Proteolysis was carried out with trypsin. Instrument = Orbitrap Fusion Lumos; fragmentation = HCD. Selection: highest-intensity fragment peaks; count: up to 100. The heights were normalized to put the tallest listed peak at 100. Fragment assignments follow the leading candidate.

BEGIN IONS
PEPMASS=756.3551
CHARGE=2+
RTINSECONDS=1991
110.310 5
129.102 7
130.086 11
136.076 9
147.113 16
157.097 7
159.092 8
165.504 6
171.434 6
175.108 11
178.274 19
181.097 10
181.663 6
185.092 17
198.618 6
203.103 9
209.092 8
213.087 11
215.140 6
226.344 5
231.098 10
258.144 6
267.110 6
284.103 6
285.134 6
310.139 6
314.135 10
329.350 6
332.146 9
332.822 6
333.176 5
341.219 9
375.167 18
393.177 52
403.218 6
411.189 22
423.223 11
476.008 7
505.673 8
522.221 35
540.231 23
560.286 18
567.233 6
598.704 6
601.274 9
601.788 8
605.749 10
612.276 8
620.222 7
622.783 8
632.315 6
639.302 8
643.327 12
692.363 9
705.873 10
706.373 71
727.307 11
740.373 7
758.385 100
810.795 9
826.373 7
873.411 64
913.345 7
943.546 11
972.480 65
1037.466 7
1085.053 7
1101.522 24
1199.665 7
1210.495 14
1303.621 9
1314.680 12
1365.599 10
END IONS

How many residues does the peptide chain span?
Its length is 13 residues.

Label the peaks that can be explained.
129.102,y1-H2O
130.086,y1-NH3
147.113,y1
175.108,internal-TT-CO
181.097,a2
185.092,internal-DP-CO
203.103,internal-TT
209.092,b2
213.087,internal-DP
231.098,internal-TE
258.144,y2-H2O
285.134,internal-HF
310.139,b3
314.135,internal-DPT
332.146,internal-TTE
393.177,b4-H2O
411.189,b4
423.223,y3
522.221,b5-H2O
540.231,b5
560.286,y4
601.788,y10²⁺
612.276,internal-PTHFE
639.302,b6
643.327,y5-H2O
740.373,y6-H2O
758.385,y6
873.411,y7
972.480,y8
1101.522,y9
1303.621,y11
1365.599,b12

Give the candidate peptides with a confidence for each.
(-17.03)-QPTTEVDPTHFEK
Confidence: 99%
Lower-ranked matches: -